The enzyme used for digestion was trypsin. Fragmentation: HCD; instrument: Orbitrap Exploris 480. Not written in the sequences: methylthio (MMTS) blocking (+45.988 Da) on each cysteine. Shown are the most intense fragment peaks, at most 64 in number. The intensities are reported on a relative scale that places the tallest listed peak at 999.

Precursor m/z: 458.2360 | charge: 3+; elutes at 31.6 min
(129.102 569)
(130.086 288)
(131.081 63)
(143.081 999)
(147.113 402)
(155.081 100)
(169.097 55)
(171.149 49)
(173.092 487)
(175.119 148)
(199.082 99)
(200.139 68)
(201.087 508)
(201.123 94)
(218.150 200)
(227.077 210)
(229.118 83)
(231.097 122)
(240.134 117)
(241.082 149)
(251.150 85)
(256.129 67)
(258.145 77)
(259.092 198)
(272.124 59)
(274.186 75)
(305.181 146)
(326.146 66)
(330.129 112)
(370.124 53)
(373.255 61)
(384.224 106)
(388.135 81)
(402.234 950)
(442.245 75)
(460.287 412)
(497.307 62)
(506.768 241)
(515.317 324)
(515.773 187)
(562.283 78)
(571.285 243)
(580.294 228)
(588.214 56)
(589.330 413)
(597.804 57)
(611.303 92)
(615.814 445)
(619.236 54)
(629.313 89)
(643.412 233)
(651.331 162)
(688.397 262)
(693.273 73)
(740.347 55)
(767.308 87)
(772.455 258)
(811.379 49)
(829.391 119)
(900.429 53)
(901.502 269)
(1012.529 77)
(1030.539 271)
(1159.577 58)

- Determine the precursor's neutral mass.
  1371.686 Da, where the mass equals 3 times (m/z − 1.00728).

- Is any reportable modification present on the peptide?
  No reportable modification.

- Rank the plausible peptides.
  AAAEEEEKLPSAK
Confidence: 99%
Alternatives: none close

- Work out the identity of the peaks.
  129.10 = y1-H2O, 130.09 = y1-NH3, 143.08 = b2, 147.11 = y1, 173.09 = int AE-CO, 200.14 = y2-H2O, 201.09 = int AE, 201.12 = y2-NH3, 218.15 = y2, 231.10 = int EE-CO, 240.13 = int EK-H2O, 241.08 = int EE-H2O, 256.13 = int PSA, 258.15 = int EK, 259.09 = int EE, 272.12 = int AAE, 305.18 = y3, 330.13 = int AEE, 370.12 = int EEE-H2O, 384.22 = y4-H2O, 388.14 = int EEE, 402.23 = y4, 442.25 = y8-H2O++, 497.31 = y5-H2O, 506.77 = y9-H2O++, 515.32 = y5, 515.77 = y9++, 571.29 = y10-H2O++, 580.29 = y10++, 615.81 = y11++, 643.41 = y6, 651.33 = y12++, 772.46 = y7, 901.50 = y8, 1012.53 = y9-H2O, 1030.54 = y9, 1159.58 = y10

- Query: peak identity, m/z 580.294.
  Peak m/z 580.294 -> y10++: the last 10 residues (EEEEKLPSAK), charge 2+.

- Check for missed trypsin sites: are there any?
  Number missed: 1, directly after K8.